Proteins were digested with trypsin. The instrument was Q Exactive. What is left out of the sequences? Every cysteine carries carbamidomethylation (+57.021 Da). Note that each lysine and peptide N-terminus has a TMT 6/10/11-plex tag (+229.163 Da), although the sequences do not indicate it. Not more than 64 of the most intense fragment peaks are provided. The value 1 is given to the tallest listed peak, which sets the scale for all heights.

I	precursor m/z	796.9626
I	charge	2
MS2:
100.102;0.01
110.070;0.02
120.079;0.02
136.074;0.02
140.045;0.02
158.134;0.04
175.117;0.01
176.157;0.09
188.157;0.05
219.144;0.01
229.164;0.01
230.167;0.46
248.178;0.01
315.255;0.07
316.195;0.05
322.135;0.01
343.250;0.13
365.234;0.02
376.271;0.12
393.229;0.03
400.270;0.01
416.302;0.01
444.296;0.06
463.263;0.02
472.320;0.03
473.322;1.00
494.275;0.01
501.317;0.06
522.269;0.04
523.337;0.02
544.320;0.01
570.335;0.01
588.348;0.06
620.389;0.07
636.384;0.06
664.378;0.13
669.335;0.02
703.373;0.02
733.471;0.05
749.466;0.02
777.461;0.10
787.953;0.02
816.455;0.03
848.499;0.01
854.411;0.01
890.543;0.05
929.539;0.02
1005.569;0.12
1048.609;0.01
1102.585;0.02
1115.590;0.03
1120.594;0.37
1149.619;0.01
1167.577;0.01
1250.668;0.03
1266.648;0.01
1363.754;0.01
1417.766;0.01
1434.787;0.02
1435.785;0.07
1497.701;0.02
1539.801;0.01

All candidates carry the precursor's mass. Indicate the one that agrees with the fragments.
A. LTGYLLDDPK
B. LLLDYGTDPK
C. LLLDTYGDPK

(A)
How many b and y ions match? 16 for A, 7 for B and 7 for C.

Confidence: very strong
Peak identities: immonium Y 136.07 | whole tag 230.17 | a1 315.26 | internal TGY 322.14 | b1 343.25 | y1 376.27 | a2 416.30 | b2 444.30 | y2 473.32 | b3 501.32 | y3-H2O 570.34 | y3 588.35 | a4 636.38 | b4 664.38 | y4 703.37 | a5 749.47 | b5 777.46 | prec-H2O(2+) 787.95 | y5 816.46 | b6 890.54 | y6 929.54 | b7 1005.57 | b8-H2O 1102.59 | b8 1120.59 | y8 1149.62 | y9 1250.67